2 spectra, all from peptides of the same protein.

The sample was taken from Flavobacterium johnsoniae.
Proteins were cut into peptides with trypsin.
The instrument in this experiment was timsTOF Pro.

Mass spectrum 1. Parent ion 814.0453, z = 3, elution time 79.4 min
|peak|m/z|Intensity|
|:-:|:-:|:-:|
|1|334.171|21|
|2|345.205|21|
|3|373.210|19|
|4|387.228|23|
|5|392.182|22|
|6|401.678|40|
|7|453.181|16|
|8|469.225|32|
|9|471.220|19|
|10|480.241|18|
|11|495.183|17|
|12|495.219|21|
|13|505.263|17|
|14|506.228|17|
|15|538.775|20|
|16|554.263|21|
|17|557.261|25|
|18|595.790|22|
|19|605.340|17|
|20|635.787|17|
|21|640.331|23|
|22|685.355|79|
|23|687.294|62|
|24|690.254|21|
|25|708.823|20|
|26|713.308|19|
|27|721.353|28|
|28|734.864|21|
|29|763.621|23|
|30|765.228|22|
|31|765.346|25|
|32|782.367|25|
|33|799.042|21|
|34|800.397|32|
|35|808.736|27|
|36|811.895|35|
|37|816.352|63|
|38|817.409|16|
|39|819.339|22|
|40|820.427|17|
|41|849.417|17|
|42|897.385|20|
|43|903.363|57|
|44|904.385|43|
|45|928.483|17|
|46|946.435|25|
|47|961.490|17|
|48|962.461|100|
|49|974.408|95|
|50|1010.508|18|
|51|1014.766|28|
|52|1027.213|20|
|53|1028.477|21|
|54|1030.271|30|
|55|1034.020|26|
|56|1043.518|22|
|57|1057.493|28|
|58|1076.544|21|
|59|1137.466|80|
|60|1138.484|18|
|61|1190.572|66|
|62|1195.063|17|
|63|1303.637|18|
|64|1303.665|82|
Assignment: NQVETLNYLDIYASEMSYMR
ID confidence: secure, 99%
Peaks accounted for: 392.182 internal YLD | 469.225 y3 | 471.220 b4 | 506.228 internal NYLD | 554.263 b5-H2O | 685.355 b6 | 687.294 y5 | 782.367 b7-NH3 | 816.352 y6 | 903.363 y7 | 962.461 b8 | 974.408 y8 | 1137.466 y9 | 1190.572 b10 | 1303.665 b11

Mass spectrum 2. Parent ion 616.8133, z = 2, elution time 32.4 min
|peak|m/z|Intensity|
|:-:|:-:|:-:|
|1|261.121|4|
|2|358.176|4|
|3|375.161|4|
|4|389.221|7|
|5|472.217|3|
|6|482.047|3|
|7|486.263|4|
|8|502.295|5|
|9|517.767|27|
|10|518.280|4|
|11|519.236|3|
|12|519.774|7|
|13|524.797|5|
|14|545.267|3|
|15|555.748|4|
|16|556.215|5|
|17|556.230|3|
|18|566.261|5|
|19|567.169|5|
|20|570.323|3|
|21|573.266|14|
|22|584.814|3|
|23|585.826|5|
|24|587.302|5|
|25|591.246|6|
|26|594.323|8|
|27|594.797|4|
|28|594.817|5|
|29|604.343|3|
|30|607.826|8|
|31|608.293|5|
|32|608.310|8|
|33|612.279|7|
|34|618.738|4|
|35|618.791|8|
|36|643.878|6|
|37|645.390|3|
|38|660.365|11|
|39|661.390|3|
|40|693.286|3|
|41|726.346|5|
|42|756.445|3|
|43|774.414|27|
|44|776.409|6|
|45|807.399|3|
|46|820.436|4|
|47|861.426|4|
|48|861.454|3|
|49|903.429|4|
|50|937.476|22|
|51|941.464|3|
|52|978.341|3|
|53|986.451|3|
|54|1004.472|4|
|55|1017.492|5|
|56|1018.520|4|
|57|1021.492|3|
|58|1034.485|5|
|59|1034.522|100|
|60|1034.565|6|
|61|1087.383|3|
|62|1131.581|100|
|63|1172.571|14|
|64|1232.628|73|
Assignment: TPPYNGTLVDR
ID confidence: secure, 99%
Peaks accounted for: 261.121 internal PY | 358.176 internal PPY | 389.221 y3 | 472.217 internal PPYN | 502.295 y4 | 517.767 y9 2+ | 556.230 b5-NH3 | 573.266 b5 | 608.310 precursor-NH3 2+ | 612.279 b6-H2O | 660.365 y6 | 774.414 y7 | 937.476 y8 | 1017.492 y9-NH3 | 1034.522 y9 | 1131.581 y10 | 1232.628 precursor

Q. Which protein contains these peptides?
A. SusC-like TonB-dependent receptor (Fjoh_4671, A5FAV4).

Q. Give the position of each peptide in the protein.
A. TPPYNGTLVDR (969-979), NQVETLNYLDIYASEMSYMR (1024-1043).

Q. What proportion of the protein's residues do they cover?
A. Coverage: 31 of 1111 residues, 3%.